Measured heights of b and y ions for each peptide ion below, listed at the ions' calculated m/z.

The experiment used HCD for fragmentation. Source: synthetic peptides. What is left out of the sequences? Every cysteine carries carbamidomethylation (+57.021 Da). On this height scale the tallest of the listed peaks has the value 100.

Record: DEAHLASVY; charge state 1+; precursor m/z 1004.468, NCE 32
245.077 : 5% (b2)
453.173 : 100% (b4)
566.257 : 53% (b5)
637.294 : 33% (b6)
689.362 : 3% (y6)
724.326 : 13% (b7)
823.394 : 3% (b8)

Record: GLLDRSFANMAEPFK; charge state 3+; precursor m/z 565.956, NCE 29
147.113 : 10% (y1)
171.113 : 15% (b2)
294.181 : 2% (y2)
391.234 : 36% (y3)
520.277 : 9% (y4)
553.277 : 1% (b10^2)
591.314 : 37% (y5)
642.357 : 2% (b6)
649.322 : 7% (y11^2)
706.835 : 28% (y12^2)
722.354 : 16% (y6)
763.377 : 100% (y13^2)
789.425 : 8% (b7)
836.397 : 15% (y7)
860.462 : 17% (b8)
907.434 : 6% (y8)
974.505 : 17% (b9)

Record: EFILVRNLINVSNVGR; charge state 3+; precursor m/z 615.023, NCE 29
175.119 : 21% (y1)
277.118 : 21% (b2)
390.202 : 10% (b3)
436.753 : 9% (b7^2)
445.252 : 12% (y4)
532.284 : 56% (y5)
621.357 : 29% (y11^2)
631.352 : 19% (y6)
670.891 : 44% (y12^2)
727.434 : 81% (y13^2)
745.395 : 100% (y7)
783.976 : 57% (y14^2)
858.479 : 14% (y8)
872.499 : 11% (b7)
985.583 : 21% (b8)
1098.667 : 10% (b9)

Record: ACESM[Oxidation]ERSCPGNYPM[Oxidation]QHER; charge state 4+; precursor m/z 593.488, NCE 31
175.119 : 11% (y1)
232.075 : 50% (b2)
304.162 : 10% (y2)
361.118 : 8% (b3)
407.187 : 65% (y6^2)
415.521 : 8% (y10^3)
441.220 : 13% (y3)
488.719 : 19% (y7^2)
545.740 : 5% (y8^2)
549.909 : 5% (y13^3)
569.279 : 16% (y4)
574.251 : 5% (y9^2)
592.923 : 3% (y14^3)
622.777 : 29% (y10^2)
670.945 : 29% (y16^3)
702.793 : 4% (y11^2)
713.960 : 46% (y17^3)
716.314 : 11% (y5)
746.309 : 8% (y12^2)
767.303 : 12% (y18^3)
813.367 : 100% (y6)
976.431 : 11% (y7)
1005.914 : 4% (y16^2)
1090.474 : 6% (y8)
1127.391 : 6% (b9)

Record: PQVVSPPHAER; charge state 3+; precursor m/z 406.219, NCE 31
175.119 : 14% (y1)
226.119 : 49% (b2)
256.632 : 12% (y4^2)
304.162 : 4% (y2)
305.159 : 22% (y5^2)
325.187 : 14% (b3)
353.685 : 100% (y6^2)
375.199 : 28% (y3)
397.201 : 38% (y7^2)
421.730 : 1% (b8^2)
424.255 : 4% (b4)
446.735 : 5% (y8^2)
496.270 : 5% (y9^2)
511.287 : 16% (b5)
512.258 : 31% (y4)
560.299 : 1% (y10^2)
608.340 : 3% (b6)
609.310 : 65% (y5)
705.393 : 1% (b7)
706.363 : 43% (y6)
793.395 : 44% (y7)
892.464 : 22% (y8)
991.532 : 1% (y9)

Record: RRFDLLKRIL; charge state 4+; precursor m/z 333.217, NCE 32
132.102 : 2% (y1)
157.108 : 3% (b2^2)
230.643 : 1% (b3^2)
245.186 : 1% (y2)
288.156 : 100% (b4^2)
313.210 : 1% (b2)
344.698 : 6% (b5^2)
362.561 : 4% (b8^3)
401.240 : 2% (b6^2)
401.287 : 10% (y3)
465.288 : 3% (b7^2)
529.382 : 17% (y4)
575.305 : 1% (b4)
642.466 : 4% (y5)
688.389 : 1% (b5)

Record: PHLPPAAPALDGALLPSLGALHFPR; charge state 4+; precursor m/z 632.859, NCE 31
175.119 : 2% (y1)
235.119 : 16% (b2)
271.658 : 2% (b5^2)
272.172 : 9% (y2)
307.176 : 3% (b6^2)
342.695 : 9% (b7^2)
348.203 : 8% (b3)
365.542 : 3% (y10^3)
391.221 : 23% (b8^2)
399.224 : 3% (y7^2)
419.240 : 12% (y3)
426.740 : 16% (b9^2)
445.256 : 2% (b4)
455.767 : 4% (y8^2)
483.282 : 3% (b10^2)
499.283 : 6% (y9^2)
540.795 : 5% (b11^2)
547.809 : 100% (y10^2)
556.299 : 12% (y4)
569.306 : 12% (b12^2)
583.333 : 3% (y17^3)
604.351 : 30% (y11^2)
613.346 : 16% (b6)
615.684 : 32% (y18^3)
639.363 : 4% (y19^3)
660.893 : 13% (y12^2)
669.383 : 6% (y5)
684.383 : 80% (b7)
696.411 : 4% (y13^2)
717.909 : 1% (b15^2)
724.922 : 13% (y14^2)
740.420 : 3% (y6)
782.436 : 19% (y15^2)
797.442 : 19% (y7)
838.978 : 9% (y16^2)
852.473 : 25% (b9)
874.496 : 4% (y17^2)
910.526 : 5% (y8)
923.023 : 5% (y18^2)
965.557 : 2% (b10)
997.558 : 6% (y9)
1094.611 : 54% (y10)
1207.695 : 5% (y11)

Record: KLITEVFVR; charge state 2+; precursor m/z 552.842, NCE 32
175.119 : 9% (y1)
242.186 : 11% (b2)
274.187 : 2% (y2)
355.270 : 12% (b3)
375.711 : 1% (y6^2)
421.256 : 5% (y3)
432.253 : 1% (y7^2)
456.318 : 2% (b4)
488.795 : 1% (y8^2)
520.324 : 14% (y4)
585.361 : 2% (b5)
649.367 : 15% (y5)
684.429 : 2% (b6)
750.414 : 69% (y6)
831.497 : 1% (b7)
863.499 : 100% (y7)
930.566 : 1% (b8)
976.583 : 52% (y8)

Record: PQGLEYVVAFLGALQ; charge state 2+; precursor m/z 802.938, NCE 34
147.076 : 84% (y1)
226.119 : 17% (b2)
260.160 : 20% (y2)
283.140 : 11% (b3)
396.224 : 21% (b4)
525.267 : 31% (b5)
688.330 : 32% (b6)
787.398 : 60% (b7)
886.467 : 52% (b8)
957.504 : 100% (b9)
1104.572 : 64% (b10)
1217.656 : 7% (b11)

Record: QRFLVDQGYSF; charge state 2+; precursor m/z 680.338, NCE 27
166.086 : 48% (y1)
253.118 : 100% (y2)
285.167 : 6% (b2)
380.211 : 2% (b6^2)
416.182 : 4% (y3)
444.240 : 7% (b7^2)
472.751 : 19% (b8^2)
545.319 : 17% (b4)
554.283 : 6% (b9^2)
597.799 : 14% (b10^2)
601.262 : 3% (y5)
644.388 : 49% (b5)
716.289 : 4% (y6)
759.415 : 37% (b6)
815.357 : 4% (y7)
887.473 : 33% (b7)
944.495 : 84% (b8)
1107.558 : 81% (b9)
1194.590 : 13% (b10)

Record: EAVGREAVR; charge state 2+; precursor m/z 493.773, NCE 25
175.119 : 81% (y1)
201.087 : 14% (b2)
300.155 : 6% (b3)
345.224 : 26% (y3)
429.251 : 100% (y8^2)
474.267 : 15% (y4)
642.321 : 22% (b6)
812.426 : 66% (b8)

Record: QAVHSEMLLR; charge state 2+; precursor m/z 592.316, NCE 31
175.119 : 37% (y1)
200.103 : 21% (b2)
288.203 : 3% (y2)
299.171 : 21% (b3)
401.287 : 3% (y3)
443.234 : 70% (y7^2)
492.768 : 18% (y8^2)
528.287 : 9% (y9^2)
532.328 : 15% (y4)
661.370 : 23% (y5)
748.402 : 100% (y6)
885.461 : 83% (y7)
984.530 : 34% (y8)
1055.567 : 2% (y9)